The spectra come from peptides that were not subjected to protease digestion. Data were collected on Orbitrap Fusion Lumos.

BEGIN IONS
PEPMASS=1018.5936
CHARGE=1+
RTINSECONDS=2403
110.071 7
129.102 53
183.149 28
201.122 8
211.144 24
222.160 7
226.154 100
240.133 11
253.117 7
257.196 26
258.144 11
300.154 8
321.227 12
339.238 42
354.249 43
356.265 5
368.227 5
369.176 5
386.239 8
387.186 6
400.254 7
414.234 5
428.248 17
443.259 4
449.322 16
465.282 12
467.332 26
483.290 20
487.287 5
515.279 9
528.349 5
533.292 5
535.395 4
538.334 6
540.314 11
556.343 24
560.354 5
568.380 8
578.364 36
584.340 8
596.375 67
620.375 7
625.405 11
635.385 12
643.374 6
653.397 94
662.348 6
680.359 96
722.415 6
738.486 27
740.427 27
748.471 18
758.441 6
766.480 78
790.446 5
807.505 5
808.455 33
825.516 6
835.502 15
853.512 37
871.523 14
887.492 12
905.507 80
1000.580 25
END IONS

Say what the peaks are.
y2 253.117, y6 680.359, y7 808.455, y8 905.507, b2 211.144, b3 339.238, b4 467.332, b5 596.375, b6 653.397, b7 766.480, b8 853.512, y6-H2O 662.348, y7-H2O 790.446, y8-H2O 887.492, b4-H2O 449.322, b5-H2O 578.364, b6-H2O 635.385, b7-H2O 748.471, b8-H2O 835.502, a2 183.149, a5 568.380, a6 625.405, a7 738.486, a8 825.516, prec-H2O 1000.580, LS internal 201.122, PK internal 226.154, KE-H2O internal 240.133, KK internal 257.196, KE internal 258.144, EGL internal 300.154, PKK internal 354.249, KKE-H2O internal 368.227, KKE internal 386.239, EGLS internal 387.186, KEGL internal 428.248, KKEG internal 443.259, PKKE internal 483.290, PKKEG internal 540.314

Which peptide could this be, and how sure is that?
LPKKEGLSF
Estimated confidence: 99%